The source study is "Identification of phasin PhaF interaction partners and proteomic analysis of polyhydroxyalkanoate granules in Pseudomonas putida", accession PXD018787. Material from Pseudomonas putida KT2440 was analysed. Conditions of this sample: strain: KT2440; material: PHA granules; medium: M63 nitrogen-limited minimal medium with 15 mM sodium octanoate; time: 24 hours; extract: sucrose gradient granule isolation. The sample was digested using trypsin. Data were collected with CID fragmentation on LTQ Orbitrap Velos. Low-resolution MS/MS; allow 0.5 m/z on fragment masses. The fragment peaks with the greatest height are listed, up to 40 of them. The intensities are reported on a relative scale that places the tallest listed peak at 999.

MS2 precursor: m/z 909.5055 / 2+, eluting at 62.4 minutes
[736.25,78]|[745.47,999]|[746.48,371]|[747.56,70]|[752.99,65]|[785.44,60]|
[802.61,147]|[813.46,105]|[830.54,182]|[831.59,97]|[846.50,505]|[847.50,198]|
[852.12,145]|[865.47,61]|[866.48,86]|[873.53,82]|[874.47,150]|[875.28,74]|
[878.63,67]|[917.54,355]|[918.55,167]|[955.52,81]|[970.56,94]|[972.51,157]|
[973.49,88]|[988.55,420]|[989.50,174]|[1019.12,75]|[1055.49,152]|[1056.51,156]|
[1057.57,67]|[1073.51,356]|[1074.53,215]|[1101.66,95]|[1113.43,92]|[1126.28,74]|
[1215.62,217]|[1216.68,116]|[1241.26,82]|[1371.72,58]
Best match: AFEVGVNLAATPGAVVFR
ID confidence: high
Modified residues: none; Molecular formula: C84H132N22O23; Error: +7.1 ppm; Explained intensity: 83%; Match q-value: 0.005; Observed mass: 1816.996 Da; Residues the ladder does not order: F2-V4, G5-V6, P12-R18
Identified fragments:
- y7, 745.47
- y7+i, 746.48
- b8-17, 813.46
- b8, 830.54
- b8+i, 831.59
- y8, 846.50
- y8+i, 847.50
- a9, 873.53
- y17^2, 874.47
- y9, 917.54
- y9+i, 918.55
- b10-17, 955.52
- y10-18, 970.56
- b10, 972.51
- b10+i, 973.49
- y10, 988.55
- y10+i, 989.50
- b11-18, 1055.49
- b11-17, 1056.51
- b11-17+i, 1057.57
- b11, 1073.51
- b11+i, 1074.53
- y11, 1101.66
- y12, 1215.62
- y12+i, 1216.68
- y14, 1371.72